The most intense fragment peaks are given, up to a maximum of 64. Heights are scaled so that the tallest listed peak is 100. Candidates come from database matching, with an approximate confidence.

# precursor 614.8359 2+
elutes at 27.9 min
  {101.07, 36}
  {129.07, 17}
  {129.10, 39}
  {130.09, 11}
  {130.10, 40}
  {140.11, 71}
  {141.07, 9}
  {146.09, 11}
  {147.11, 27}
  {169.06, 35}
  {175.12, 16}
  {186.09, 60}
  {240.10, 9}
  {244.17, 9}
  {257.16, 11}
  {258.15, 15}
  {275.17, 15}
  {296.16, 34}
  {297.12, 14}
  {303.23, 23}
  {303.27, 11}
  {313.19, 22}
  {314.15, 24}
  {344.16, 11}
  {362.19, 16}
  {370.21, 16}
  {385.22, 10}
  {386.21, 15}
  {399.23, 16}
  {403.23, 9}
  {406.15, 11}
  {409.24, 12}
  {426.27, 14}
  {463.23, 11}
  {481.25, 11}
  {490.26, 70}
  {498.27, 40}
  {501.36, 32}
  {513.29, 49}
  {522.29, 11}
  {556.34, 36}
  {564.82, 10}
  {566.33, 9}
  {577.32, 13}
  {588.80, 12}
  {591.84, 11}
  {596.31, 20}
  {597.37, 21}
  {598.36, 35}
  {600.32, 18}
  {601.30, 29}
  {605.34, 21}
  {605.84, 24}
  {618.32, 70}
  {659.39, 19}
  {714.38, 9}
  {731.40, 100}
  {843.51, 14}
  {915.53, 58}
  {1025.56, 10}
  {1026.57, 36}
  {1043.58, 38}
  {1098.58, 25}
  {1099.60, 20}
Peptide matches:
1. GQQK[Propionyl]IQSQQK 0.90
Calculated mass: 1227.6571 Da
Mass error: +0.1 ppm
Protein: Zinc finger protein 706 (ZNF706, Q9Y5V0)
Species: Homo sapiens
Residues the ladder does not order: G1-Q2
Peak identities:
mz,ion
101.07,immonium Q
129.10,y1-H2O
130.09,y1-NH3
147.11,y1
169.06,b2-NH3
186.09,b2
257.16,y2-H2O
258.15,y2-NH3
275.17,y2
297.12,b3-NH3
313.19,internal QK[Propionyl]
314.15,b3
370.21,b6^2
385.22,y3-H2O
386.21,y3-NH3
403.23,y3
426.27,internal QK[Propionyl]I
481.25,b4-NH3
490.26,y4
498.27,b4
513.29,y8-H2O^2
522.29,y8^2
577.32,y9-H2O^2
600.32,y5-H2O
601.30,y5-NH3
618.32,y5
714.38,y6-NH3
731.40,y6
915.53,y7
1043.58,y8

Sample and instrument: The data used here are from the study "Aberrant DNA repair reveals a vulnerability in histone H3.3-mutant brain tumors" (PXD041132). Taxon: Homo sapiens. Sample details: strain: U2OS; material: cells (histone gel bands from total extract). Proteins were digested with trypsin. Fragmentation was carried out by HCD, with Q Exactive HF as the instrument.